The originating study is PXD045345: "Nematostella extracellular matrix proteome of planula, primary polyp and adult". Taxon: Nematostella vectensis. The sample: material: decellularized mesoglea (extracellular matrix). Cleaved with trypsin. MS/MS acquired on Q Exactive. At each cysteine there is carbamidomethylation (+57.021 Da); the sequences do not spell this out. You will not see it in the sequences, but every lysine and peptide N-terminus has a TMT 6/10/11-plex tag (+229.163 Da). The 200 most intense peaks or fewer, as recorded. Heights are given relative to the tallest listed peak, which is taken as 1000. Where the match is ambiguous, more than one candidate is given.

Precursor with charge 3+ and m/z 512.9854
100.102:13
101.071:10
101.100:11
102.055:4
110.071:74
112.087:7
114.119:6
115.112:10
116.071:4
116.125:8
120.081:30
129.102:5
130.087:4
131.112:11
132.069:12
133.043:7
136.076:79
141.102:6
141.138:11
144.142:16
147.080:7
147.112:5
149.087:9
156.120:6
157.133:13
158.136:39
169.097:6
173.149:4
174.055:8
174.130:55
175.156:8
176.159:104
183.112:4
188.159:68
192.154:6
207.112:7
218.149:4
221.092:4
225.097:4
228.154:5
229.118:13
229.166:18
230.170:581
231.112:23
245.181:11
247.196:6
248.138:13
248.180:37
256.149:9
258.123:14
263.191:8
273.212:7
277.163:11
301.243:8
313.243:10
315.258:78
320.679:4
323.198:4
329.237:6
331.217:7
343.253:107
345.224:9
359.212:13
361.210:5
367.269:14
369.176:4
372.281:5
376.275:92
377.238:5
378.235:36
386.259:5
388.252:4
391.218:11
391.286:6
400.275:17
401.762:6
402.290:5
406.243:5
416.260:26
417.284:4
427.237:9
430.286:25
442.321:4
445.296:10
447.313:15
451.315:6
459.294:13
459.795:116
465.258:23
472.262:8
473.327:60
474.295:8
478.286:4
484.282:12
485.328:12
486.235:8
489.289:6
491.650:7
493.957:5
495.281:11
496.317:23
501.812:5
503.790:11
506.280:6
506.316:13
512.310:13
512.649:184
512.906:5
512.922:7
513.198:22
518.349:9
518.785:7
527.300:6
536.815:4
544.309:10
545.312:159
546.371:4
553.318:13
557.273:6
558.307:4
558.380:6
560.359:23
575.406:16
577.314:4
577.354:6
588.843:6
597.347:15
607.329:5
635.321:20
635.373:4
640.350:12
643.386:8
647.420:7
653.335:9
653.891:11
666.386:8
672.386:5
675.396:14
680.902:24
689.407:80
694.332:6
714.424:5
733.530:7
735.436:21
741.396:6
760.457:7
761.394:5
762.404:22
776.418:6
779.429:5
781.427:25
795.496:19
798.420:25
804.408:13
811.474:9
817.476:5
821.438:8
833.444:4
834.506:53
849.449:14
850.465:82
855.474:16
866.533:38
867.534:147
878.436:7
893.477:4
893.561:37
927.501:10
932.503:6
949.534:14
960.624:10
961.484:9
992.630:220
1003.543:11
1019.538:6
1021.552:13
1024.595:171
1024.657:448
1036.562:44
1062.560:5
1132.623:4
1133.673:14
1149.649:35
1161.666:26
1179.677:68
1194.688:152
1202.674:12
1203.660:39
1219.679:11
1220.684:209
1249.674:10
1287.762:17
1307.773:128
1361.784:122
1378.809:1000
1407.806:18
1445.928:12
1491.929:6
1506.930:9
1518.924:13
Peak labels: 376.275 y1+ +K | 733.530 y2+ +K | 367.269 y2++ | 893.561 y3+ +C | 992.630 y4+ +V | 1194.688 y6+ +SD | 343.253 b1+ +L | 430.286 b2+ +S | 545.312 b3+ +D | 804.408 b5+ +VC | 1161.666 b6+ +K | 588.843 y6-H2O++ | 527.300 b3-H2O+ | 315.258 a1+ | 402.290 a2+ | 776.418 a5+ | 1133.673 a6+ | 133.043 C(cam) immonium | 230.170 intact tag
Proposed peptide: LSDVCKK (prob. 99%)
Calculated mass: 1535.9314 Da
Mass error: +1.9 ppm
Backbone bonds with an ion: 6 of 6
From protein: Laminin subunit beta-1 (NEMVEDRAFT_v1g187372, A7S9X8)
Protein positions: 729-735
Protein's organism: Nematostella vectensis
Observed mass: 1535.934 Da
Residues whose order the peaks leave open: none